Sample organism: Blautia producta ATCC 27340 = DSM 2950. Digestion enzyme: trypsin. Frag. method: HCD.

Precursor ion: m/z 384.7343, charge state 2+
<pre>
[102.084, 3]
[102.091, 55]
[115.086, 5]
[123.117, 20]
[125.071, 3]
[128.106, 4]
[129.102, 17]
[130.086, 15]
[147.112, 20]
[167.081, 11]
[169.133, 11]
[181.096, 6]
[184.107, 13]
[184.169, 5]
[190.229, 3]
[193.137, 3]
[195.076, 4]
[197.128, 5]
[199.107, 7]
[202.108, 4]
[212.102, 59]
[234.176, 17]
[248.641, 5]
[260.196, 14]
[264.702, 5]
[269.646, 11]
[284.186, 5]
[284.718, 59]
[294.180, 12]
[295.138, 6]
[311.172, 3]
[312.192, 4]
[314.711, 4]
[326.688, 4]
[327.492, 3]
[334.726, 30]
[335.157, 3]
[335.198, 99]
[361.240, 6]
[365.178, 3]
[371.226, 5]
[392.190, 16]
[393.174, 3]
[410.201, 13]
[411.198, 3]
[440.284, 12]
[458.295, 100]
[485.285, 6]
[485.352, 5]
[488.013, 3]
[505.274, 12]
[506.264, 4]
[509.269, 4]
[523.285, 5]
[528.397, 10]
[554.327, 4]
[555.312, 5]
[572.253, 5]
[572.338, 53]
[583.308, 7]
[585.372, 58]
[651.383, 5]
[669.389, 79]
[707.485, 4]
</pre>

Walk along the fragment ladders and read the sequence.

The neutral mass is 767.454 Da for the 2+ precursor at m/z 384.7343.

With water plus a proton (19.018) as the starting point, the y ladder from the C-terminus reads:
y1 147.112: +128.094 = K
y2 260.196: +113.084 = L/I
y3 361.240: +101.044 = T
y4 458.295: +97.055 = P
y5 572.338: +114.043 = N
y6 669.389: +97.051 = P
The gap from the last y ion to the whole peptide (MH+) is 99.07, which corresponds to V

Beginning at a proton (1.007), read the b ions from the N-terminus:
b2 197.128: +196.121 = a mass that would fit P + V
b3 311.172: +114.044 = N
b5 509.269: +198.097 = a mass that would fit P + T
Between the last b ion and the whole peptide (MH+ - H2O): 241.18 = a mass that would fit K + L/I

VPNPTIK is the matched peptide, and its calculated mass is 767.454 Da. These steps cannot tell L from I.

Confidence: 99%
Identified fragments: 129.102 [y1-H2O] | 130.086 [y1-NH3] | 147.112 [y1] | 169.133 [a2] | 181.096 [internal-PT-H2O] | 184.107 [internal-PN-CO] | 197.128 [b2] | 199.107 [internal-PT] | 212.102 [internal-PN] | 260.196 [y2] | 294.180 [internal-PTI-H2O] | 311.172 [b3] | 312.192 [internal-PTI] | 326.688 [y6-NH3^2+] | 335.198 [y6^2+] | 361.240 [y3] | 410.201 [internal-PNPT] | 440.284 [y4-H2O] | 458.295 [y4] | 509.269 [b5] | 523.285 [internal-PNPTI] | 554.327 [y5-H2O] | 555.312 [y5-NH3] | 572.338 [y5] | 651.383 [y6-H2O] | 669.389 [y6]